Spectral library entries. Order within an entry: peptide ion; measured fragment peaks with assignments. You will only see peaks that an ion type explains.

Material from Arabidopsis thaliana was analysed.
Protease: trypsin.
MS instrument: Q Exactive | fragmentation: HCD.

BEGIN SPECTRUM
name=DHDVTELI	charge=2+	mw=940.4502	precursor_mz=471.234
    810.37 / 6 [b7]
    697.28 / 46 [b6]
    679.27 / 49 [b6-18]
    669.29 / 9 [a6]
    568.24 / 22 [b5]
    550.23 / 57 [b5-18]
    467.19 / 55 [b4]
    449.18 / 6 [b4-18]
    445.19 / 7 [DVTE internal]
    439.19 / 15 [a4]
    368.12 / 100 [b3]
    352.16 / 5 [HDV internal]
    350.11 / 17 [b3-18]
    253.09 / 72 [b2]
    245.19 / 19 [y2]
    231.10 / 4 [TE internal]
    225.10 / 7 [a2]
    201.12 / 7 [VT internal]
    183.11 / 8 [VT-18 internal]
    173.13 / 25 [VT-28 internal]
    132.10 / 81 [y1]
    110.07 / 8 [immonium H]
    102.06 / 10 [immonium E]
END SPECTRUM
ID confidence: almost certain, 99%